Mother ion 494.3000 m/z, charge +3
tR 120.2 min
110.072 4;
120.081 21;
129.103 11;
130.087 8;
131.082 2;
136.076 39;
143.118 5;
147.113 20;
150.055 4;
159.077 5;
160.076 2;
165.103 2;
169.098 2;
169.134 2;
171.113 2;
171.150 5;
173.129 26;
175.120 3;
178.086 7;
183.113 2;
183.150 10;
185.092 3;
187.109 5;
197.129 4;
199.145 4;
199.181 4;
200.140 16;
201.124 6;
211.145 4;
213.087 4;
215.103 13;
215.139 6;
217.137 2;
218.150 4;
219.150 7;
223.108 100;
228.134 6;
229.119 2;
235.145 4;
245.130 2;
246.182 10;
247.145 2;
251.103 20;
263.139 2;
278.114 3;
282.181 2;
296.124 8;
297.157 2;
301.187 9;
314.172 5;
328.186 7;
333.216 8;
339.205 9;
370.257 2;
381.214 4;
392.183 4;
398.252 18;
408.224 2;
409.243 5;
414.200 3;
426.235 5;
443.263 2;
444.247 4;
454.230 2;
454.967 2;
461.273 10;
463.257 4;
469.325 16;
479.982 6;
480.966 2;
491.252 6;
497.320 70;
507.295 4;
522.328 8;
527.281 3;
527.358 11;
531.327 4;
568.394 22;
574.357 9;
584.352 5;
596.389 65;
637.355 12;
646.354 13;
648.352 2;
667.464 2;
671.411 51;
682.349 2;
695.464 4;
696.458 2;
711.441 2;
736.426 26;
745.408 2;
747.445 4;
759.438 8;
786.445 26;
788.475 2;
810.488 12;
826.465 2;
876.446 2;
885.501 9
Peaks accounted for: 147.11 [y1], 246.18 [y2], 333.22 [y3], 461.27 [y4], 574.36 [y5], 671.41 [y6], 786.45 [y7], 885.50 [y8], 443.26 [y8²⁺], 398.25 [b4], 497.32 [b5], 596.39 [b6], 695.46 [b7], 810.49 [b8], 129.10 [y1-H2O], 130.09 [y1-NH3], 444.25 [y4-NH3], 370.26 [a4], 469.33 [a5], 568.39 [a6], 667.46 [a7], 314.17 [VVD internal], 339.21 [PIQ internal], 426.24 [PIQS internal], 454.23 [DPIQ internal]
Top candidate: RAVAVVVDPIQSVK
Estimated probability: 99%
Modifications: none | Molecular formula: C66H117N19O19 | Precursor error: +0.6 ppm | From protein: 26S proteasome non-ATPase regulatory subunit 14 (PSMD14, O00487) | Order not shown by the fragments: R1-A4

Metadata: The specimen is from Homo sapiens. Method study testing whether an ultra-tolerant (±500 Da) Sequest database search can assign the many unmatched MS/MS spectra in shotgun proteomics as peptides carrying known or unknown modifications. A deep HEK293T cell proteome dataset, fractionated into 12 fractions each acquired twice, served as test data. Conditions of this sample: strain: HEK293T; material: cells; method: Q Exactive, data-dependent MS/MS. Fragmentation used: HCD.